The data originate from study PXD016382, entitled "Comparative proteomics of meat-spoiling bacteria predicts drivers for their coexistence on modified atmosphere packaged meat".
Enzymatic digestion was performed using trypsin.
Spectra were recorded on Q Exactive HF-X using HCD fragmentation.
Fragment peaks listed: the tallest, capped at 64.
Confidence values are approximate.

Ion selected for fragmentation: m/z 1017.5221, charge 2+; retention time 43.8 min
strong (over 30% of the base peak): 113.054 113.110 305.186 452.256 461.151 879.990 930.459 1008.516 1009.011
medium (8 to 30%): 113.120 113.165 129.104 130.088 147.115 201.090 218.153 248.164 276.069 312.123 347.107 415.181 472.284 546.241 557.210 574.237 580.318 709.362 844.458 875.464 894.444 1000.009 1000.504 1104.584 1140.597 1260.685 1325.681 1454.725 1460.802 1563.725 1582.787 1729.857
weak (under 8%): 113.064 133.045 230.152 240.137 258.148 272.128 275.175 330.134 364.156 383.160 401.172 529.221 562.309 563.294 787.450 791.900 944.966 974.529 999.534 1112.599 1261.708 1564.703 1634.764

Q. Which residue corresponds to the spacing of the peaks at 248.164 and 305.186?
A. Observed 57.022, residue mass 57.021, matched to glycine (G).

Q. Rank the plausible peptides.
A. C[Carbamidomethyl]DANISLRPIGQEQFGTK
Certainty: 99%

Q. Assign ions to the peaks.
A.
1009.011: precursor-NH3^2
879.990: y16^2
305.186: y3
452.256: y4
1008.516: precursor-H2O^2
930.459: b8
461.151: b4
129.104: y1-H2O
1104.584: y10
147.115: y1
574.237: b5
248.164: y2
894.444: y8
580.318: y5
1460.802: y13
1140.597: b10
347.107: b3
1454.725: b13
276.069: b2
1582.787: b14
709.362: y6
1260.685: y11
1325.681: b12
546.241: a5
130.088: y1-NH3
557.210: b5-NH3
1729.857: b15
563.294: y5-NH3
791.900: b14^2
787.450: y14^2
230.152: y2-H2O
562.309: y5-H2O
133.045: a1
1112.599: a10

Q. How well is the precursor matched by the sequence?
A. Error +14.6 ppm vs. calculated m/z 1017.5073.

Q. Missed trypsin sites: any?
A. Zero.